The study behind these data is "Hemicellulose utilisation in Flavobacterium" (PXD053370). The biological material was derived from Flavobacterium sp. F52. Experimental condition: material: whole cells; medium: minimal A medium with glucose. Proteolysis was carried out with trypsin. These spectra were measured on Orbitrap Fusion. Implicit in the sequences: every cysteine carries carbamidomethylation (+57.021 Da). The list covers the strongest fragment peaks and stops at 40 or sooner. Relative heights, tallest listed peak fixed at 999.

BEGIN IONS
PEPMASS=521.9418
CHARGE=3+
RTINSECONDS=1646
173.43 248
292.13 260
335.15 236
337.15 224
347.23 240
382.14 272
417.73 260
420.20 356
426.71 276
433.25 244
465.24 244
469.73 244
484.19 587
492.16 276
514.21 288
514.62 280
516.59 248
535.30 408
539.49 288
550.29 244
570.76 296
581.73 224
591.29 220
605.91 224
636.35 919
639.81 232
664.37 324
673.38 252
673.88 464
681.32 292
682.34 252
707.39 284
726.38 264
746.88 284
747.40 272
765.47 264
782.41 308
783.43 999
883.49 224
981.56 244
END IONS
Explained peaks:
783.43	y7
636.35	y6
484.19	b5
535.30	y5
420.20	b5-CH4SO
664.37	y13-H2O^2+
782.41	precursor^2+
746.88	y14^2+
292.13	b6^2+
673.38	y13^2+
682.34	b7
981.56	y9
347.23	y3
Call: AM[+15.9949]GAHVVVFTTSLSK [99%]
PTMs: oxidation on M2; Intensity explained: 43%; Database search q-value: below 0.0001; Observed mass: 1562.804 Da